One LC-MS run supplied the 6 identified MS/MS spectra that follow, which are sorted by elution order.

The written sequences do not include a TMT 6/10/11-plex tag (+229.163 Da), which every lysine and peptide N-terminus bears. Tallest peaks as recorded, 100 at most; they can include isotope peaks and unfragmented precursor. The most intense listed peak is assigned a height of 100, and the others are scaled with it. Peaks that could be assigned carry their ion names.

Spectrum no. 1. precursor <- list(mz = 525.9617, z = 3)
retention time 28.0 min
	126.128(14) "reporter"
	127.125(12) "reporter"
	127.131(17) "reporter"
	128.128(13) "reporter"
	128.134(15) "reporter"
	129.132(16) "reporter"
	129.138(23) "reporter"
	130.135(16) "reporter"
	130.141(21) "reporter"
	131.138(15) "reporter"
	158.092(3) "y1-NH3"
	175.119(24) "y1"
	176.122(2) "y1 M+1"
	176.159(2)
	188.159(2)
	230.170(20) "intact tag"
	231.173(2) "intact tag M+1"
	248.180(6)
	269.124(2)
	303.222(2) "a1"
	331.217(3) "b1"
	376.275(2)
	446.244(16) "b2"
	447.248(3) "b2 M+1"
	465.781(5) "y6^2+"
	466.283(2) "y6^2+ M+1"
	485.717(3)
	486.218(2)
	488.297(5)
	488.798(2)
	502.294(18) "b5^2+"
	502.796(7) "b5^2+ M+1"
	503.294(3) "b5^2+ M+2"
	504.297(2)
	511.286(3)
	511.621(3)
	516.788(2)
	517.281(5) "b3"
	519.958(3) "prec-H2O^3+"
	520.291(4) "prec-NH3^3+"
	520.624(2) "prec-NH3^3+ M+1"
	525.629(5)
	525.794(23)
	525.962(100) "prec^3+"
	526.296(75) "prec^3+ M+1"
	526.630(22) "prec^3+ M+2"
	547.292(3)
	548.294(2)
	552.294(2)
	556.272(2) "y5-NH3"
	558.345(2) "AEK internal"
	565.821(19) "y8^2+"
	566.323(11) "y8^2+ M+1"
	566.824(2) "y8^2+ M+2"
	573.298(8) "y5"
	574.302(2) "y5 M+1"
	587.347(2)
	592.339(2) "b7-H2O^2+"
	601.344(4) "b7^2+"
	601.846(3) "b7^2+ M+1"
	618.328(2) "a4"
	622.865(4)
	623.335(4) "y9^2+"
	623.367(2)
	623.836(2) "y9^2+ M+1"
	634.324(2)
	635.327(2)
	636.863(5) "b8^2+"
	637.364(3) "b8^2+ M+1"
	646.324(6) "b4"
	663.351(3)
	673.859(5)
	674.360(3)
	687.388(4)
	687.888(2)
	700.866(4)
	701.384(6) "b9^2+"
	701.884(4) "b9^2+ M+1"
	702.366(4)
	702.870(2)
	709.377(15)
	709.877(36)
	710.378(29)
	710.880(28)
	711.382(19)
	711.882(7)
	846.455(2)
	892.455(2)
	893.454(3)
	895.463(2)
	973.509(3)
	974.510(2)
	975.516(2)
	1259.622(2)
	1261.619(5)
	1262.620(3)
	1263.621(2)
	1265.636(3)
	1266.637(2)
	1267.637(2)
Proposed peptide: TDAEKPTAER
Certainty: secure

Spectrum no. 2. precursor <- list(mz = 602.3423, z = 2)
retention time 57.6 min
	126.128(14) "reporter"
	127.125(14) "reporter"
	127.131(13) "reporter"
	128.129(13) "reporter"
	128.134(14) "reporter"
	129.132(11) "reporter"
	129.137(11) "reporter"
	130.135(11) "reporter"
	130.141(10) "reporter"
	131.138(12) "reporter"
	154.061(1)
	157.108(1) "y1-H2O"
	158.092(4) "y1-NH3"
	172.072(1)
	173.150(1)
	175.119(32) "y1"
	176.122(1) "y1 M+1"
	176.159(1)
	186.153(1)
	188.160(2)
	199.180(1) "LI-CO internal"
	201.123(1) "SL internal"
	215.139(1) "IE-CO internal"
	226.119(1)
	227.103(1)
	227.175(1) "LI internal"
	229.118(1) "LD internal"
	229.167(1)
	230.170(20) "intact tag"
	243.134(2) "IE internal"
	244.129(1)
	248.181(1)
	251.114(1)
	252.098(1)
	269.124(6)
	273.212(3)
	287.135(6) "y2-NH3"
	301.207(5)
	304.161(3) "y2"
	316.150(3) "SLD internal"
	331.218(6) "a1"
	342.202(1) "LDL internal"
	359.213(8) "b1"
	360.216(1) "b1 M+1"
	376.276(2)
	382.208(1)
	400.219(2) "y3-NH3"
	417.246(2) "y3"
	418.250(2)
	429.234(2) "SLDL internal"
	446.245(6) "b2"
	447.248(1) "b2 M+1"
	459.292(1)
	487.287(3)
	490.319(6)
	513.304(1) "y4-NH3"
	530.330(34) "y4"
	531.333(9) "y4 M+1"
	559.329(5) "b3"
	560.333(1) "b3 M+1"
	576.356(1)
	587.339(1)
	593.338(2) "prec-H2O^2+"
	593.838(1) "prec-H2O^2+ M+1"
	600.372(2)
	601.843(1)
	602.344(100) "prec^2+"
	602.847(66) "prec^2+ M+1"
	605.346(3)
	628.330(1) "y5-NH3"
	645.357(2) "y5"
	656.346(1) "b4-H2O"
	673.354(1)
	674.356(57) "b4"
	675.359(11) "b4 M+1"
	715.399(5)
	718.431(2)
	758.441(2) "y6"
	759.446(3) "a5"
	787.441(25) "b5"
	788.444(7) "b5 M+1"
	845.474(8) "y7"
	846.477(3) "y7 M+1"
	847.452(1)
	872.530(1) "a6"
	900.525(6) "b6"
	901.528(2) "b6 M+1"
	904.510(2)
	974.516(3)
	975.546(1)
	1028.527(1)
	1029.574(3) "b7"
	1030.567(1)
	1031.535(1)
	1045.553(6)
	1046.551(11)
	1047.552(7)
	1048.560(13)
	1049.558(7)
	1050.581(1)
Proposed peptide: ESLDLIER
Certainty: secure

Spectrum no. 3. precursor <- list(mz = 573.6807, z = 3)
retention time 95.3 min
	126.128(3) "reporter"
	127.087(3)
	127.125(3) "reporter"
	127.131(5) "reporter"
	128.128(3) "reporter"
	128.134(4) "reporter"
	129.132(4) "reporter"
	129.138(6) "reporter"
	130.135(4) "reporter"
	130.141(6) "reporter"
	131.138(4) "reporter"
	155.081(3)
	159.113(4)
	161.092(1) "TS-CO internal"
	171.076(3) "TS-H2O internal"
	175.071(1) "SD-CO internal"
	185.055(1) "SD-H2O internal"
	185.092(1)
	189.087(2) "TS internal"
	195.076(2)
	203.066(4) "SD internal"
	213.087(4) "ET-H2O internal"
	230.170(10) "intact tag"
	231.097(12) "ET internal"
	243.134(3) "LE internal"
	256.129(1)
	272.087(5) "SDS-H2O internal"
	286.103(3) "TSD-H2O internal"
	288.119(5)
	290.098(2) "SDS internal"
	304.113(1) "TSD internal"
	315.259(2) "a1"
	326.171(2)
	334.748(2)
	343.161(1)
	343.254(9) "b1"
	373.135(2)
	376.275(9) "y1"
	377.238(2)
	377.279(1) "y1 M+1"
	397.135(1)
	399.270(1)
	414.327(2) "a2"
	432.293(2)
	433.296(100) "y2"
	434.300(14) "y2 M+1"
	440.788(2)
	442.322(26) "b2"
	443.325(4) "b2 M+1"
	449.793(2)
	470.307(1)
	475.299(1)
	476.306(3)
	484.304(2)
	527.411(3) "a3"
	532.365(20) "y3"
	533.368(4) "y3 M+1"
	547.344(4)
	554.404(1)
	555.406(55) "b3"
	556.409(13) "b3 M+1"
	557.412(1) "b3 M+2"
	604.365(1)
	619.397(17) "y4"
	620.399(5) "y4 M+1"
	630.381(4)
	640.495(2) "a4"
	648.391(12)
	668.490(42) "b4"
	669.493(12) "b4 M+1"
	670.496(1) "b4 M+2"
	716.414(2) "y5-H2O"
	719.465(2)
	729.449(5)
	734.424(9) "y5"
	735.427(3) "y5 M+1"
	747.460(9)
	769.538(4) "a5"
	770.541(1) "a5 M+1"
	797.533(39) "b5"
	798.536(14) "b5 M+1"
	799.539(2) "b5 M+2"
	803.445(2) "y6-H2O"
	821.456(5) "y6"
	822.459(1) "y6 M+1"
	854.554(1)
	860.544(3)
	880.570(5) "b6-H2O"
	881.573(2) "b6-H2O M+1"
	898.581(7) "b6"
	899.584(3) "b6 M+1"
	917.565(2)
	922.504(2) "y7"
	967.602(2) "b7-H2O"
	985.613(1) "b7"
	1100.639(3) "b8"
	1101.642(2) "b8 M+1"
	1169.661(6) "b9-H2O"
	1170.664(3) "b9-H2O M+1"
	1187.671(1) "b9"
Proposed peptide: LVILETSDSVGK
Certainty: secure

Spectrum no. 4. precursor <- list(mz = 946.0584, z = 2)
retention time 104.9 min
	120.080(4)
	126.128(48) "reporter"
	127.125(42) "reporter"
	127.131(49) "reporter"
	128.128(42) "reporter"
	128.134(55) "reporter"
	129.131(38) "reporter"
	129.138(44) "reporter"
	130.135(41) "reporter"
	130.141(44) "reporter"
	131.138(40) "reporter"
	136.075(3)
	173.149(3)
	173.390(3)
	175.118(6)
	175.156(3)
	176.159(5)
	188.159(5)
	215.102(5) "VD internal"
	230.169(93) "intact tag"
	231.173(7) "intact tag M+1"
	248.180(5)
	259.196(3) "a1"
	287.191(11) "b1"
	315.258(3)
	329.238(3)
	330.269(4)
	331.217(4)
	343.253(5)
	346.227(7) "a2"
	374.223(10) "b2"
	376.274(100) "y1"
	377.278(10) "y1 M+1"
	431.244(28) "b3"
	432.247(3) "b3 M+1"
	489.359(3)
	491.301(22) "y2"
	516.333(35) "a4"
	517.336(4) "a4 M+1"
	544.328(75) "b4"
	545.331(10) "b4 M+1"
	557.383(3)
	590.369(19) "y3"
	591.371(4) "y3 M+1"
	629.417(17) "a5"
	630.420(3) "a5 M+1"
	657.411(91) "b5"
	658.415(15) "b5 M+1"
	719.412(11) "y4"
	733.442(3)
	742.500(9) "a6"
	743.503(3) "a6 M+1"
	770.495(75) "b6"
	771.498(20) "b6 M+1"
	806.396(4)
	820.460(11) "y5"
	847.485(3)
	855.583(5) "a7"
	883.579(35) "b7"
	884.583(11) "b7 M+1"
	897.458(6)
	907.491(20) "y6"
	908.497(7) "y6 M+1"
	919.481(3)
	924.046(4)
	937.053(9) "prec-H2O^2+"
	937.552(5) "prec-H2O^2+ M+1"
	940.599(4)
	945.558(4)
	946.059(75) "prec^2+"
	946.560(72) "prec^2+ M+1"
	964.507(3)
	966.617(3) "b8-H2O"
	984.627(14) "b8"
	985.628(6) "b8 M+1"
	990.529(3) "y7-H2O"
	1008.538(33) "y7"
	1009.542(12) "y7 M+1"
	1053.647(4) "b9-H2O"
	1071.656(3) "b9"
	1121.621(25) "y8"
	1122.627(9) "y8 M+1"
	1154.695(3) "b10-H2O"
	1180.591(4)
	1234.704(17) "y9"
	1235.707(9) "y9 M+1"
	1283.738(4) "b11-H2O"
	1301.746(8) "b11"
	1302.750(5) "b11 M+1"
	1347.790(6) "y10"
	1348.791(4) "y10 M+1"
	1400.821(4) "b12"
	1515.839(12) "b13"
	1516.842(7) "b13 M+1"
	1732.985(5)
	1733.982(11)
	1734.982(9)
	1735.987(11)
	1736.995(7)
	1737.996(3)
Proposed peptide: GSGLLLLTSTEVDK
Certainty: secure

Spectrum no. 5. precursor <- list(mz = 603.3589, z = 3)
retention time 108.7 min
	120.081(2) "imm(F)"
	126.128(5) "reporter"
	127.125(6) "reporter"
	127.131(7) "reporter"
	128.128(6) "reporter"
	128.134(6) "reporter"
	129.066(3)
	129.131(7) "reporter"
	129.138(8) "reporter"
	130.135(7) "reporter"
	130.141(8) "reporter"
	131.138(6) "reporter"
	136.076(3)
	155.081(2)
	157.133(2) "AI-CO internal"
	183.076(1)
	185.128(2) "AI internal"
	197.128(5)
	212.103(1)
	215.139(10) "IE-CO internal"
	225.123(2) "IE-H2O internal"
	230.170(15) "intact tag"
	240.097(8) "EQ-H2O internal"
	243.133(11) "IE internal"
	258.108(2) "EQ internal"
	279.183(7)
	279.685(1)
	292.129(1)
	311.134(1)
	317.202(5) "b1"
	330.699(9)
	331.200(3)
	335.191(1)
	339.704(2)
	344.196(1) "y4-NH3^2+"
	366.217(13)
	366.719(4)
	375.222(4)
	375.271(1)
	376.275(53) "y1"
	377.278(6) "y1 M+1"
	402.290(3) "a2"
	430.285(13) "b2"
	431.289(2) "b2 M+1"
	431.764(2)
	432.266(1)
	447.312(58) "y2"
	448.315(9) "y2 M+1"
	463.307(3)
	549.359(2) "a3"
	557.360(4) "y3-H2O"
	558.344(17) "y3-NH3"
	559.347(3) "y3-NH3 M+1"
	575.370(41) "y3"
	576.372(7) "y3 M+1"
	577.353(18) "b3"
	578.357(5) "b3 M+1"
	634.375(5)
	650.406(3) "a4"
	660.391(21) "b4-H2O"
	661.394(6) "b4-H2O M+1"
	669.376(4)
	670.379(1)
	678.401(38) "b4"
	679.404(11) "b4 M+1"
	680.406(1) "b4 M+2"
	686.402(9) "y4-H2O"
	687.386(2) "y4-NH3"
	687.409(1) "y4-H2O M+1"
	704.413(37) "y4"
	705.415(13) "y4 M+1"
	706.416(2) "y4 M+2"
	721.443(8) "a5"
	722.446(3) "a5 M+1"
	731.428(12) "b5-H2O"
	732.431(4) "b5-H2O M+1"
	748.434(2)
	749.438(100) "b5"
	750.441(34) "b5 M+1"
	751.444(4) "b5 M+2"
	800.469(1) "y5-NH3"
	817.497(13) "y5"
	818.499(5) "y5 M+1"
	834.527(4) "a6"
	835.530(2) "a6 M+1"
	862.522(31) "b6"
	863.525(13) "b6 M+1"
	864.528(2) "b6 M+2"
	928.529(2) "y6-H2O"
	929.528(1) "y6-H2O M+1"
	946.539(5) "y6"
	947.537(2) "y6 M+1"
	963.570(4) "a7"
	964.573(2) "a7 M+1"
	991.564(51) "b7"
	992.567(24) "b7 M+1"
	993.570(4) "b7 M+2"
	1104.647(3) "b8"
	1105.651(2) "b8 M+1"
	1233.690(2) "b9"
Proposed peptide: SLFTAIEIEQAK
Certainty: secure

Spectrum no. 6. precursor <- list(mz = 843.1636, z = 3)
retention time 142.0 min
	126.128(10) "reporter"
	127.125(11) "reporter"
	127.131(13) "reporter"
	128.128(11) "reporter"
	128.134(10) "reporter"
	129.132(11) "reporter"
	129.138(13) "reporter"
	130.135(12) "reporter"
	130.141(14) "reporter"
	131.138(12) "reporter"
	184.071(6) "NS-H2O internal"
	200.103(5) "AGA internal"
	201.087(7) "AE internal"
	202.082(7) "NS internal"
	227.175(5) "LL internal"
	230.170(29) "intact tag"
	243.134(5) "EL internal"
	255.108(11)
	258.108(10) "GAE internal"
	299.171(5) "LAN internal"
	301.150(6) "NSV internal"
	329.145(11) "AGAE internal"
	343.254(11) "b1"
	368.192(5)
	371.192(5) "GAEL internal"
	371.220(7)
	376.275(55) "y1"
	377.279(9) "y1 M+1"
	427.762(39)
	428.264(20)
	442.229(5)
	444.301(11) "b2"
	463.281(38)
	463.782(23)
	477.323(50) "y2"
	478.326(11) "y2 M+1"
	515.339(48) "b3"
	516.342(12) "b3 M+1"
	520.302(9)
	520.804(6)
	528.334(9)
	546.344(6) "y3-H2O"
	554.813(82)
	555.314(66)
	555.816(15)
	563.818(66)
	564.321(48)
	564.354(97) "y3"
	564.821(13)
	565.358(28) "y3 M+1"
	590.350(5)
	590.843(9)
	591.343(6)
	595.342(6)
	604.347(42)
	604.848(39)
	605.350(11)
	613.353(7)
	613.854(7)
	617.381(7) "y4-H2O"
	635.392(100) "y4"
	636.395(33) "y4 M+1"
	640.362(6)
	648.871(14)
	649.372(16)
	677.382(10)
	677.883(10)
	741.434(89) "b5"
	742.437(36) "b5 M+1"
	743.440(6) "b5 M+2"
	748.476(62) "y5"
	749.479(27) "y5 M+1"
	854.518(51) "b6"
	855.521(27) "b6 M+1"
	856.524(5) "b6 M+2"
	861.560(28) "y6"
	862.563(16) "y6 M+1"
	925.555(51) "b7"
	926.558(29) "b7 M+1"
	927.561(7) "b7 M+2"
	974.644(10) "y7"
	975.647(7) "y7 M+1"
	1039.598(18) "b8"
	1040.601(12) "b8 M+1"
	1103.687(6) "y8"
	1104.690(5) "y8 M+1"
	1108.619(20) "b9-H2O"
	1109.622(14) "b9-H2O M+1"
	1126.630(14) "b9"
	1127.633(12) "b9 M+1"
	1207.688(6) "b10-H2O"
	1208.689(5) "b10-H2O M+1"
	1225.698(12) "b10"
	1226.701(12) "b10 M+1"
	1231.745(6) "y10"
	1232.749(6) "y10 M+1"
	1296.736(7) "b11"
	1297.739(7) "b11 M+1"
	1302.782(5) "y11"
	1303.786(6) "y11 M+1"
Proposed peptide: ITAPELANSVAGAELLLASTK
Certainty: secure

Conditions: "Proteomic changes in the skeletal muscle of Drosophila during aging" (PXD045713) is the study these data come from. Material from Drosophila melanogaster was analysed. Conditions of this sample: run type: fraction series; strain: w1118; material: thorax (skeletal muscle), male; mixed conditions: age 1 week and 8 weeks; fraction: 2. For digestion, trypsin was used. Instrument: Orbitrap Fusion (fragmentation by HCD).